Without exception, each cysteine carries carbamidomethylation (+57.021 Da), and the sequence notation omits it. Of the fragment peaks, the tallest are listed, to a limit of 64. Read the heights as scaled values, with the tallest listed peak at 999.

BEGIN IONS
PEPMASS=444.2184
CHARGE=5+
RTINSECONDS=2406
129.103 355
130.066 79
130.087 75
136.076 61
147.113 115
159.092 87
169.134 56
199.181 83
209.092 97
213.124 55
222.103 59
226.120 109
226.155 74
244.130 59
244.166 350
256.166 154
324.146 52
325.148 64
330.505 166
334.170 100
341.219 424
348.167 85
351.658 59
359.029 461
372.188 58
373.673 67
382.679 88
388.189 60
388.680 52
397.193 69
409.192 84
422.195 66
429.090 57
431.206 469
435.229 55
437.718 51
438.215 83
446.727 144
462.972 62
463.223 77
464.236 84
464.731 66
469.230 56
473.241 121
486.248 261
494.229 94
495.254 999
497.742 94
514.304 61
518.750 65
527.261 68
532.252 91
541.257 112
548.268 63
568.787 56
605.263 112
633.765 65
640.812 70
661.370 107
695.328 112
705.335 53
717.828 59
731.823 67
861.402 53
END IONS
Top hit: DKQWHLEGSFPVLATEPPK, carrying a calcium ion in place of two protons (+37.947 Da) at an undetermined site
ID confidence: 90%
Protein match: Beta-crystallin B1 (CRYBB1, P53674); Species: Homo sapiens
Peak annotations: y(1)-H2O = 129.103; y(1)-NH3 = 130.087; y(1) = 147.113; W immonium = 159.092; b(2)-H2O = 226.120; y(2)-H2O = 226.155; b(2) = 244.130; y(2) = 244.166; internal-WH = 324.146; y(3) = 341.219; b(5)++ = 348.167; b(3) = 372.188; y(7)-H2O++ = 388.189; y(7)-NH3++ = 388.680; y(7)++ = 397.193; y(8)-H2O++ = 437.718; y(8)-NH3++ = 438.215; y(8)++ = 446.727; b(7)++ = 469.230; y(9)-H2O++ = 486.248; y(9)++ = 495.254; b(8)++ = 497.742; b(9)-H2O++ = 532.252; b(9)++ = 541.257; y(10)++ = 568.787; y(12)++ = 640.812; b(5) = 695.328; y(13)++ = 705.335

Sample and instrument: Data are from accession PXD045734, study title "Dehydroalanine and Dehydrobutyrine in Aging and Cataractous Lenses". Organism(s): Homo sapiens. Recorded for this sample: material: lens fiber cells; extract: urea-insoluble fraction. Protease used: trypsin. Measured on Q Exactive (HCD).